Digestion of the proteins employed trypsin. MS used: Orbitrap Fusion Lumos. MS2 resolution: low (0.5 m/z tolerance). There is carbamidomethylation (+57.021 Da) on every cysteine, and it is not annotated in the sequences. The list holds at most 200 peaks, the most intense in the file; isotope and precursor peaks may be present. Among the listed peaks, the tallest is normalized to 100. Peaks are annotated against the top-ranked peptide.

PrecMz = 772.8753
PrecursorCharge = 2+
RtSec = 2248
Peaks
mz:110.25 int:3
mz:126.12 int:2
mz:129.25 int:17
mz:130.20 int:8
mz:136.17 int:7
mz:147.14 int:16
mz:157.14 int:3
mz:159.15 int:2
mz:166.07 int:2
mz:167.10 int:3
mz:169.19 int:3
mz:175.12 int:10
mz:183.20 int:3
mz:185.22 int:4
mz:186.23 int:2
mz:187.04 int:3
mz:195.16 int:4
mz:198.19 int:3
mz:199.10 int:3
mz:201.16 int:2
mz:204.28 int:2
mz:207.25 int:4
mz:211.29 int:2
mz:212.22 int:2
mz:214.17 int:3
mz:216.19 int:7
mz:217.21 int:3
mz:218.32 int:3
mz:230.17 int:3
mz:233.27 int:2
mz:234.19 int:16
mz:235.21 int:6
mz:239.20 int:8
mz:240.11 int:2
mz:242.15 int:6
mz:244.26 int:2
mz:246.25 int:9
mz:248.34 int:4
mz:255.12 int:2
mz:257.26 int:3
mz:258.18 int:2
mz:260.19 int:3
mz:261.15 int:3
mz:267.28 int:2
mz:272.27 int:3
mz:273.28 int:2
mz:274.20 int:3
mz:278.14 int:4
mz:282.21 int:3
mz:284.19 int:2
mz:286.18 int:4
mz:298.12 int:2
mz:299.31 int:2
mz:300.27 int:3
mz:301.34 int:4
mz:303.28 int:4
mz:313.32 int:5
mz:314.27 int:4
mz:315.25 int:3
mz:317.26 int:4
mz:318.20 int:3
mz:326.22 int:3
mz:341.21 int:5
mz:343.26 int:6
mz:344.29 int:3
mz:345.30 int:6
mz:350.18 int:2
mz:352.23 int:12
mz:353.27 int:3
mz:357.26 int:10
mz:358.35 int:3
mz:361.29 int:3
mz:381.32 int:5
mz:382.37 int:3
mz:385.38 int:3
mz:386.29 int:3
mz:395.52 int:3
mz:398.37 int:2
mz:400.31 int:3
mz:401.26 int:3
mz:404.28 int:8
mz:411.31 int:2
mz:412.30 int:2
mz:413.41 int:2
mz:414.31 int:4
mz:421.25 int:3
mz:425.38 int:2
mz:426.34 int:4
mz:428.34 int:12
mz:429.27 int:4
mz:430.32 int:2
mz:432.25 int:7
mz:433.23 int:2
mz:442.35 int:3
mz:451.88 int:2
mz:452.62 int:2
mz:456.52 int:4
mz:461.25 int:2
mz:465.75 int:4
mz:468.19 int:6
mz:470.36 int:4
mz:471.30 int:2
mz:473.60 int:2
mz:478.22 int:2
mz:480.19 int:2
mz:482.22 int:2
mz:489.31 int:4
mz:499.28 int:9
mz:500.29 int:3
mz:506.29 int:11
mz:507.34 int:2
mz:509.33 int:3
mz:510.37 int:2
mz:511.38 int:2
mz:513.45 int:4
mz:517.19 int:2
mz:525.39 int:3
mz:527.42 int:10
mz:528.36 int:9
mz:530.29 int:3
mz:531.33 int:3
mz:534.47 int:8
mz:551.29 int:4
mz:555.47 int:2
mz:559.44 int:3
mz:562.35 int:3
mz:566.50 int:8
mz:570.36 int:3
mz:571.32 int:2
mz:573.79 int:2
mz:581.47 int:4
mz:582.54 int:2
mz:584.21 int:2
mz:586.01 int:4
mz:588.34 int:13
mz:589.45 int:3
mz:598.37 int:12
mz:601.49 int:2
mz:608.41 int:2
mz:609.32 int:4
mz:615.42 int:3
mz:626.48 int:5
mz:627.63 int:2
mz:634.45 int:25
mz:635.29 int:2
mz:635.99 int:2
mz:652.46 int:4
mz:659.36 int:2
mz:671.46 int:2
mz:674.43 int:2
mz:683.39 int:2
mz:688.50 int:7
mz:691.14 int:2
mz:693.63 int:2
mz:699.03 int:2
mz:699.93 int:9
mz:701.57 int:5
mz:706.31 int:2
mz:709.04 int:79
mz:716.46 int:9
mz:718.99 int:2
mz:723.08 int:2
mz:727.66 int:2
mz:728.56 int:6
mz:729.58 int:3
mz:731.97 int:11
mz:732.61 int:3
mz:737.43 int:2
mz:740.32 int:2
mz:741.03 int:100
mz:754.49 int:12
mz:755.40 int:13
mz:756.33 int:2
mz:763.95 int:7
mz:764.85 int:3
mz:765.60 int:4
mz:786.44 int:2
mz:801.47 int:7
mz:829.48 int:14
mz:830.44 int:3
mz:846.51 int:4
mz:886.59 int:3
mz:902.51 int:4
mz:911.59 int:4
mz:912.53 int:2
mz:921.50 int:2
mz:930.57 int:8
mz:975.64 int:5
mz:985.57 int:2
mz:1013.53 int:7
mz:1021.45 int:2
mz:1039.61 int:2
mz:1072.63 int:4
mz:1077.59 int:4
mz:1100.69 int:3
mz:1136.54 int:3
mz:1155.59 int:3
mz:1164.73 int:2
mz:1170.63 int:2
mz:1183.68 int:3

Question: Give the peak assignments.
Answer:
y1 +K	147.14
y2 +S	234.19
y3 +M[Oxidation]	381.32
y4 +S	468.19
b3 +YAD	350.18
b4 +R	506.29
b6 +PI	716.46
b8 +IT	930.57
b9 +M[Oxidation]	1077.59
b12^2+ +SM[Oxidation]S	699.93
y1-H2O	129.25
y2-H2O	216.19
b4-NH3	489.31
y10^2+ or y5-NH3	598.37
y7 or b7	829.48
b4 isotope	507.34

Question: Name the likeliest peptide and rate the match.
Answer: YADRPIITM[Oxidation]SM[Oxidation]SK
Conf.: 99%

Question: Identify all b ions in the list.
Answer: b3, b4, b6, b8, b9 and b12.

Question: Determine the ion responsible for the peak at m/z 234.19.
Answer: That peak, m/z 234.19, is y2: the last 2 residues (SK), charge 1+.

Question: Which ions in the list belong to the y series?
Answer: y1, y2, y3 and y4.